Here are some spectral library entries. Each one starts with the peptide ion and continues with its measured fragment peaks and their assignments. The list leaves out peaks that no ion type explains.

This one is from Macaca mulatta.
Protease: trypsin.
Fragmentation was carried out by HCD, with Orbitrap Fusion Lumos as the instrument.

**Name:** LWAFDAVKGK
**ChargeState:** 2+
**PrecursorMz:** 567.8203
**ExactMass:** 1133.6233
质荷比|相对强度|归属
120.081|11.2|imm(F)
129.102|11.5|y1-H2O
159.092|13.9|imm(W)
204.136|6.4|y2
272.176|42.0|a2
300.171|42.4|b2
332.230|14.8|y3
371.210|11.2|b3
433.212|6.3|FDAV internal
511.280|11.7|y9 2+
764.437|28.7|y7
835.469|100.0|y8
1021.554|9.4|y9
Confidence in the match: 0.99

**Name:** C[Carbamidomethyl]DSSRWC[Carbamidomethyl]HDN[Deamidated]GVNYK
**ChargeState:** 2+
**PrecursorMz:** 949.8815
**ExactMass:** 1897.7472
质荷比|相对强度|归属
310.177|40.2|y2
407.194|15.6|y3-NH3
424.219|48.1|y3
580.312|100.0|y5
688.749|18.6|b11 2+
695.338|57.4|y6
738.275|27.0|b12 2+
795.294|52.8|b13 2+
812.352|25.2|y13 2+
876.815|21.2|b14 2+
940.870|26.8|p-H2O 2+
941.377|79.1|p-NH3 2+
1089.396|19.6|b8
1204.426|84.8|b9
1319.452|93.3|b10
1475.524|21.7|b12
Confidence in the match: 0.98